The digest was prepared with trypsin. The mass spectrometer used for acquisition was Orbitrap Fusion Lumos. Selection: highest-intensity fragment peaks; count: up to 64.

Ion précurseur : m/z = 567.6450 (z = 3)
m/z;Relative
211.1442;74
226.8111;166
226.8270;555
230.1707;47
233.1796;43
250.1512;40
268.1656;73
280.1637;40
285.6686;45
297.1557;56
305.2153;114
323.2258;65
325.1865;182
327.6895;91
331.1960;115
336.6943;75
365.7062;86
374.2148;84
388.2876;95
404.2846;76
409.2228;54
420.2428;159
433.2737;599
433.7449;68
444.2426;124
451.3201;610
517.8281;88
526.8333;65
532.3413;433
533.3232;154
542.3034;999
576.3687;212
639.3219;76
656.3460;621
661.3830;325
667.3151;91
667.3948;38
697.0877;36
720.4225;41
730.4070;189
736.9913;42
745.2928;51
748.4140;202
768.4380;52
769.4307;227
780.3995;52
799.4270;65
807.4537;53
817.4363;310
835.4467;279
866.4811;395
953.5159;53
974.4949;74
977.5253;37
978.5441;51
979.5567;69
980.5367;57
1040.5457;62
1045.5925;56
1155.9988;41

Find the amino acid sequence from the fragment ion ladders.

With m/z 567.6450 and charge 3+, the precursor has a neutral mass of 1699.913 Da.

y ladder (C-terminus first), start = water + proton (19.018):
y? 374.2148: +355.1970 = residues left unassigned
y? 542.3034: +168.0886 = possibly A + P
y? 656.3460: +114.0426 = N
y? 769.4307: +113.0847 = L/I
y? 866.4811: +97.0504 = P
y? 953.5159: +87.0348 = S
y? 1040.5457: +87.0298 = S
End of the y ladder to MH+: 660.37 = residues left unassigned

The b series is read from the N-terminus and starts from a proton (1.007):
b1 433.2737: +432.2664 = Q with the terminal +304.21
b2 532.3413: +99.0676 = V
b3 661.3830: +129.0417 = E
b4 748.4140: +87.0310 = S
b5 835.4467: +87.0327 = S
b7 1045.5925: +210.1458 = possibly L/I + P

These singly charged ions give only part of the sequence: (tmtpro)-QVESSPLN[168.0886][355.1970]. Any L could be I.

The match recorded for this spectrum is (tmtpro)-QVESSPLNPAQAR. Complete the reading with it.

168.0886: PA, 168.090 by calculation
355.1970: QAR, 355.197 by calculation
The peptide's calculated mass is 1699.918 Da.

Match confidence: 99%
Peaks accounted for:
* 374.2148 = y3
* 542.3034 = y5
* 656.3460 = y6
* 769.4307 = y7
* 866.4811 = y8
* 433.7449 = y8(2+)
* 953.5159 = y9
* 1040.5457 = y10
* 433.2737 = b1
* 532.3413 = b2
* 661.3830 = b3
* 748.4140 = b4
* 835.4467 = b5
* 1045.5925 = b7
* 639.3219 = y6-NH3
* 730.4070 = b4-H2O
* 817.4363 = b5-H2O
* 720.4225 = a4
* 807.4537 = a5
* 211.1442 = internal-PL
* 297.1557 = internal-PAQ
* 325.1865 = internal-PLN
* 305.2153 = tag ion